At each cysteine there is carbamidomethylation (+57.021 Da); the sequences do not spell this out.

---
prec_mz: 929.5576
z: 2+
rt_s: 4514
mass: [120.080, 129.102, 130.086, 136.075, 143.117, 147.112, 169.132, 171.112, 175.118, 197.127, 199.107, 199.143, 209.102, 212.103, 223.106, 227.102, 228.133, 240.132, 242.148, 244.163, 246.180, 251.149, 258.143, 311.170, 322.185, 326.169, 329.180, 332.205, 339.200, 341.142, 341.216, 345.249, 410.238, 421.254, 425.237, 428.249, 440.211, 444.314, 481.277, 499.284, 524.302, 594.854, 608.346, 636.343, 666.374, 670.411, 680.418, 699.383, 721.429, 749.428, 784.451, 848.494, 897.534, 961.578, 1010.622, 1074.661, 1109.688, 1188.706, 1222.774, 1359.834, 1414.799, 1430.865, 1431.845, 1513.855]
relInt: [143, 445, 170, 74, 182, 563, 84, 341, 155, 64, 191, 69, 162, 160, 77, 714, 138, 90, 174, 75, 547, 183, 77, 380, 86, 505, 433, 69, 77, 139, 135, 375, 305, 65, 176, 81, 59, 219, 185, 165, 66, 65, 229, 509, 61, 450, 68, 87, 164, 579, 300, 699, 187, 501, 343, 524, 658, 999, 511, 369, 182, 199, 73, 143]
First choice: AVASVAHLVILNPEVVVK (confident)
Monoisotopic mass: 1857.1088 Da
Mass error: -4.4 ppm
Explained intensity: 94%
Bonds covered: 15 of 17
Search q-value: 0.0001
Protein: Gem (Nuclear organelle) associated protein 4 (Gemin4, Q6P6L6)
Position in protein: 545-562
Interpreted peaks:
  129.102 y1-H2O
  130.086 y1-NH3
  143.117 a2
  147.112 y1
  171.112 b2
  199.107 internal PE-CO
  199.143 internal VV
  209.102 internal AH
  212.103 internal NP
  227.102 internal PE
  228.133 internal LN
  240.132 internal VAS-H2O
  242.148 b3
  246.180 y2
  251.149 internal HL
  258.143 internal VAS
  311.170 b4-H2O
  322.185 internal AHL
  326.169 internal PEV
  329.180 b4
  341.142 internal NPE
  341.216 internal ILN
  345.249 y3
  410.238 b5-H2O
  421.254 internal VAHL
  425.237 internal PEVV
  428.249 b5
  440.211 internal NPEV
  444.314 y4
  481.277 b6-H2O
  499.284 b6
  524.302 internal PEVVV
  594.854 b12(2+)
  608.346 a7
  636.343 b7
  670.411 y6
  680.418 y12(2+)
  699.383 b14-NH3(2+)
  721.429 a8
  749.428 b8
  784.451 y7
  848.494 b9
  897.534 y8
  961.578 b10
  1010.622 y9
  1074.661 b11
  1109.688 y10
  1188.706 b12
  1222.774 y11
  1359.834 y12
  1414.799 b14
  1430.865 y13
  1513.855 b15

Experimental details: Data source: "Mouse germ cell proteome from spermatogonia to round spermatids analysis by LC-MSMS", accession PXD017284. Sample species: Mus musculus. Experimental condition: material: male germ cells; fraction: fraction 5. Proteolytic enzyme: trypsin. Spectra from Q Exactive HF, fragmentation method HCD.